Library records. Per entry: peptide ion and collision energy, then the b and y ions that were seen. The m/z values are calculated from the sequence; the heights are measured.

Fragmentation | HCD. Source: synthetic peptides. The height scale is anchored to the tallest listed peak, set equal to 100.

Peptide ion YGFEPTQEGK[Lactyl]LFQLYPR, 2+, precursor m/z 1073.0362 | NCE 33
175.12 <18> y(1),
221.09 <26> b(2),
272.17 <63> y(2),
368.16 <29> b(3),
435.24 <48> y(3),
497.20 <15> b(4),
548.32 <24> y(4),
676.38 <32> y(5),
823.36 <4> b(7),
823.45 <56> y(6),
824.94 <18> y(13)++,
936.53 <50> y(7),
1009.43 <3> b(9),
1136.65 <13> y(8),
1193.67 <89> y(9),
1322.71 <62> y(10),
1450.77 <29> y(11),
1551.82 <21> y(12),
1648.87 <100> y(13),
1777.91 <4> y(14)

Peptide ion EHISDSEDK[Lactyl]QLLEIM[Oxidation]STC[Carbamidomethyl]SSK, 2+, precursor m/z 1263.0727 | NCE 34
147.11 <57> y(1),
234.14 <84> y(2),
267.11 <100> b(2),
321.18 <99> y(3)

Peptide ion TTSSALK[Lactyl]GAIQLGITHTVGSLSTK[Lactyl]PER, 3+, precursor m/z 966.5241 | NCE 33
175.12 <100> y(1),
203.10 <18> b(2),
401.21 <32> y(3),
889.46 <27> b(9),
989.53 <27> y(8),
1005.05 <31> y(18)++,
1046.55 <65> y(9),
1069.08 <38> y(20)++,
1145.62 <45> y(10),
1246.66 <39> y(11),
1383.72 <57> y(12),
1654.88 <39> y(15)

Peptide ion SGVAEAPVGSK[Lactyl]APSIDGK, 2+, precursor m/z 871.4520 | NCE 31
145.06 <15> b(2),
147.11 <17> y(1),
204.13 <10> y(2),
244.13 <69> b(3),
315.17 <53> b(4),
319.16 <23> y(3),
432.25 <3> y(4),
444.21 <33> b(5),
515.25 <21> b(6),
519.28 <2> y(5),
528.27 <6> b(11)++,
612.30 <11> b(7),
614.33 <37> y(12)++,
616.33 <52> y(6),
649.85 <5> y(13)++,
687.37 <48> y(7),
711.37 <8> b(8),
768.39 <5> b(9),
855.42 <81> b(10),
887.48 <17> y(8),
974.52 <10> y(9),
1031.54 <21> y(10),
1055.54 <3> b(11),
1126.57 <5> b(12),
1227.66 <100> y(12),
1298.70 <25> y(13),
1427.74 <2> y(14)

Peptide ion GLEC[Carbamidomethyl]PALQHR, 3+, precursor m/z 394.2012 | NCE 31
171.11 <30> b(2),
175.12 <69> y(1),
220.62 <2> y(3)++,
277.16 <10> y(4)++,
300.16 <3> b(3),
312.18 <20> y(2),
312.68 <2> y(5)++,
361.21 <91> y(6)++,
440.24 <33> y(3),
441.22 <31> y(7)++,
460.19 <3> b(4),
505.75 <20> y(8)++,
553.32 <23> y(4),
624.36 <23> y(5),
628.28 <1> b(6),
721.41 <100> y(6)

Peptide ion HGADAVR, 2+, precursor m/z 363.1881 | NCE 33
175.12 <100> y(1),
195.09 <3> b(2),
266.12 <2> b(3),
274.19 <2> y(2),
276.13 <1> b(6)++

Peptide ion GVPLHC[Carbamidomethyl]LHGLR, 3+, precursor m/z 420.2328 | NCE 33
157.10 <10> b(2),
175.12 <94> y(1),
241.65 <6> y(4)++,
288.20 <100> y(2),
345.22 <27> y(3),
378.20 <10> y(6)++,
446.73 <78> y(7)++,
482.28 <26> y(4),
503.27 <13> y(8)++,
551.80 <5> y(9)++,
595.37 <29> y(5),
755.40 <79> y(6),
892.46 <23> y(7),
1005.54 <5> y(8)

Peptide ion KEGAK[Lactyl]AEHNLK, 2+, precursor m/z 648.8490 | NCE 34
147.11 <72> y(1),
258.14 <8> b(2),
260.20 <5> y(2),
315.17 <6> b(3),
356.19 <7> y(6)++,
374.24 <49> y(3),
511.30 <97> y(4),
640.34 <100> y(5),
657.36 <11> b(6),
923.46 <33> b(8)

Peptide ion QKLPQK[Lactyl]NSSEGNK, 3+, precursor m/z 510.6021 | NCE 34
147.11 <28> y(1),
318.18 <49> y(3),
370.24 <27> b(3),
447.22 <15> y(4),
534.25 <63> y(5),
580.78 <23> y(10)++,
595.36 <21> b(5),
621.28 <100> y(6),
735.33 <81> y(7),
935.44 <30> y(8)

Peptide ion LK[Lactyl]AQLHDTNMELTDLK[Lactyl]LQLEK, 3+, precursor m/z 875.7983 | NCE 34
147.11 <71> y(1),
276.16 <40> y(2),
314.21 <89> b(2),
389.24 <47> y(3),
439.74 <15> b(7)++,
517.30 <56> y(4),
547.29 <87> b(9)++,
630.38 <62> y(5),
677.33 <21> b(11)++,
830.50 <71> y(6),
878.47 <20> b(7),
943.58 <44> y(7),
1058.61 <75> y(8),
1093.56 <51> b(9),
1159.66 <100> y(9),
1224.60 <30> b(10),
1272.74 <29> y(10),
1353.65 <51> b(11),
1401.78 <20> y(11)

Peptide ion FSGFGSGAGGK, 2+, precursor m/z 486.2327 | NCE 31
147.11 <24> y(1),
204.13 <7> y(2),
235.11 <44> b(2),
261.16 <25> y(3),
292.13 <15> b(3),
332.19 <5> y(4),
340.67 <5> y(8)++,
369.18 <1> y(9)++,
389.21 <23> y(5),
439.20 <1> b(4),
476.25 <19> y(6),
496.22 <1> b(5),
533.27 <90> y(7),
680.34 <28> y(8),
737.36 <100> y(9),
824.39 <66> y(10)

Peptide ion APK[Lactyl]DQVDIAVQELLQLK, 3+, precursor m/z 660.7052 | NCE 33
147.11 <13> y(1),
169.10 <2> b(2),
260.20 <16> y(2),
306.65 <1> b(5)++,
307.72 <1> y(5)++,
356.19 <4> b(6)++,
369.21 <12> b(3),
372.24 <2> y(6)++,
388.26 <17> y(3),
413.70 <13> b(7)++,
436.27 <3> y(7)++,
470.24 <6> b(8)++,
484.24 <8> b(4),
485.80 <1> y(8)++,
501.34 <26> y(4),
505.76 <8> b(9)++,
555.30 <2> b(10)++,
612.30 <23> b(5),
614.42 <22> y(5),
683.85 <4> b(12)++,
711.37 <15> b(6),
743.47 <36> y(6),
826.39 <100> b(7),
871.52 <40> y(7),
939.48 <25> b(8),
970.59 <24> y(8),
1010.52 <25> b(9),
1041.63 <13> y(9),
1109.58 <6> b(10),
1154.71 <2> y(10),
1237.64 <1> b(11),
1269.74 <1> y(11),
1366.68 <1> b(12)